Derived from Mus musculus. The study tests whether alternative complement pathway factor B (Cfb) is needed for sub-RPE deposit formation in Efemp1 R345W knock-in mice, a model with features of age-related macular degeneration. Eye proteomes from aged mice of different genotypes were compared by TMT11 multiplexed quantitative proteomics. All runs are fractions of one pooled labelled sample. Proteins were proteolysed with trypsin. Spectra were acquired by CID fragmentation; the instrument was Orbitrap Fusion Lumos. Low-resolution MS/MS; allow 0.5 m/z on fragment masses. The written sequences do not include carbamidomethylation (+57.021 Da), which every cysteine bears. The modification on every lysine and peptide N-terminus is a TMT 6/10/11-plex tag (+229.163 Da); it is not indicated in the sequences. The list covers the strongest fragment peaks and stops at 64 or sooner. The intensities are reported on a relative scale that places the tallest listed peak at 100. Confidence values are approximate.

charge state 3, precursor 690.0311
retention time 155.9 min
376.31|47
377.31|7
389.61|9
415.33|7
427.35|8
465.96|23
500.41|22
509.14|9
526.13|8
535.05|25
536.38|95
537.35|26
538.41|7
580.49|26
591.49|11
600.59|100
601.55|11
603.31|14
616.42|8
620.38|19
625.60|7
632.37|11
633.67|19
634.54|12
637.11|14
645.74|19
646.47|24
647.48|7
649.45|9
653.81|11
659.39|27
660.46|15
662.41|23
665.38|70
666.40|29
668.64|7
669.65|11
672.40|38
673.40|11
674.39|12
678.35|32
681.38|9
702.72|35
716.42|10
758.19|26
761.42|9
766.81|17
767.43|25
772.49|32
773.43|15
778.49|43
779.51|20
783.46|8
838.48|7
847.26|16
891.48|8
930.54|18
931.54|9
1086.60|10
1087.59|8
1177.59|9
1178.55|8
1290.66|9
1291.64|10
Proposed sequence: DTGGVLGTSCILECK
How sure: 0.99
Mods: only the fixed ones
Formula: C81[13C]8H152N20[15N]2O29S2
Precursor mass error: -1.5 ppm
Matched intensity: 52%
Bond coverage: 10 of 14
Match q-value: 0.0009
Taxon: Mus musculus
Measured neutral mass: 2067.071 Da
Peak annotations:
* 376.31 = y1
* 377.31 = y1 iso1
* 415.33 = b7(2+)
* 465.96 = b8(2+)
* 500.41 = b9-H2O(2+)
* 536.38 = y2
* 537.35 = y2 iso1
* 580.49 = b10-H2O(2+)
* 620.38 = y8(2+)
* 659.39 = b5
* 660.46 = b5 iso1
* 665.38 = y3
* 666.40 = y3 iso1
* 702.72 = b12(2+)
* 761.42 = y4-NH3
* 772.49 = b6
* 773.43 = b6 iso1
* 778.49 = y4
* 779.51 = y4 iso1
* 783.46 = y12(2+)
* 847.26 = b14(2+)
* 891.48 = y5
* 930.54 = b8
* 931.54 = b8 iso1
* 1177.59 = b10
* 1178.55 = b10 iso1
* 1290.66 = b11